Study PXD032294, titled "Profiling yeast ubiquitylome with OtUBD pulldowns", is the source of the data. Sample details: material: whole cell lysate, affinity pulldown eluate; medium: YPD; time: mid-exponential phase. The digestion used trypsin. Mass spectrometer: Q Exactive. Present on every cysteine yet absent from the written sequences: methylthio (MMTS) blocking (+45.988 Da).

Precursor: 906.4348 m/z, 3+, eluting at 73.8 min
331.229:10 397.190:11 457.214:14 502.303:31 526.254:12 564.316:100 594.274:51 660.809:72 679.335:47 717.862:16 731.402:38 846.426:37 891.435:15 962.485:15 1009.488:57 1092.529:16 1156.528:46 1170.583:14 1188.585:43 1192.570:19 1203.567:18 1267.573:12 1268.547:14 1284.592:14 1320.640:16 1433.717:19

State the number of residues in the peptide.
The peptide is 24 residues long.

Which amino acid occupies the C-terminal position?
Lysine, K.

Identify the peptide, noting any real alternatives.
GQDRHPTVATEQLQM(+15.99)YDTQGNLAK
Conf.: 0.99

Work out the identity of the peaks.
331.229: y3; 457.214: b4; 502.303: y5; 594.274: b5; 660.809: b12++; 731.402: y7; 846.426: y8; 891.435: b8; 962.485: b9; 1009.488: y9; 1092.529: y10-CH4SO; 1156.528: y10; 1192.570: b11; 1267.573: y11-NH3; 1284.592: y11; 1320.640: b12; 1433.717: b13

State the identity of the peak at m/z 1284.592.
m/z 1284.592 is y11: the last 11 residues (QMYDTQGNLAK), charge 1+.

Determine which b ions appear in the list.
b4, b5, b8, b9, b11, b12 and b13.